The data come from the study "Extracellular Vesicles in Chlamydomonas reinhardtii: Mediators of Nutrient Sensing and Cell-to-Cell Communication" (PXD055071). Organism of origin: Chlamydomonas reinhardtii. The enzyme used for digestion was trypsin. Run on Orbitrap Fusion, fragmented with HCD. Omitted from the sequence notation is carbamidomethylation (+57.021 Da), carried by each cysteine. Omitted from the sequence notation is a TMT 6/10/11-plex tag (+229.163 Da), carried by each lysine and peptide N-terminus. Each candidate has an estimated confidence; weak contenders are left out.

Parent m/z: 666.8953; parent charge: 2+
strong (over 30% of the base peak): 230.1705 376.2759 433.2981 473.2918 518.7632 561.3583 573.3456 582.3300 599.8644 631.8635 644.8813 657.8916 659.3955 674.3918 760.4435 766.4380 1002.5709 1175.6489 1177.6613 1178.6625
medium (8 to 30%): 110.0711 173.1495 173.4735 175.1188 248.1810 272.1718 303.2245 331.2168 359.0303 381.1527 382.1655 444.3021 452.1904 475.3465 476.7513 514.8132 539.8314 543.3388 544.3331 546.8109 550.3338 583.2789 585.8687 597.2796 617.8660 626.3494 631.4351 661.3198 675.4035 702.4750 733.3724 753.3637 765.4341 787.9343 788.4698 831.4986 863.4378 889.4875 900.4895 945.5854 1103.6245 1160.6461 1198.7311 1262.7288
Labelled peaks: 376.28 y1+ +K, 433.30 y2+ +G, 659.40 y4+ +PE, 760.44 y5+ +T, 889.49 y6+ +E, 1002.57 y7+ +L, 331.22 b1+ +T, 444.30 b2+ +L, 573.35 b3+ +E, 674.39 b4+ +T, 900.49 b6+ +PE, 544.33 y3-H2O+, 303.22 a1+, 657.89 precursor-H2O++, 230.17 whole tag
Interpretation: TLETPEGK
How sure: 99%
PTMs: only the fixed ones
Chemical formula: C53[13C]8H103N11[15N]2O19
Mass error: +4.4 ppm
Matched intensity: 35%
Bond coverage: 6 of 7
Neutral mass: 1331.776 Da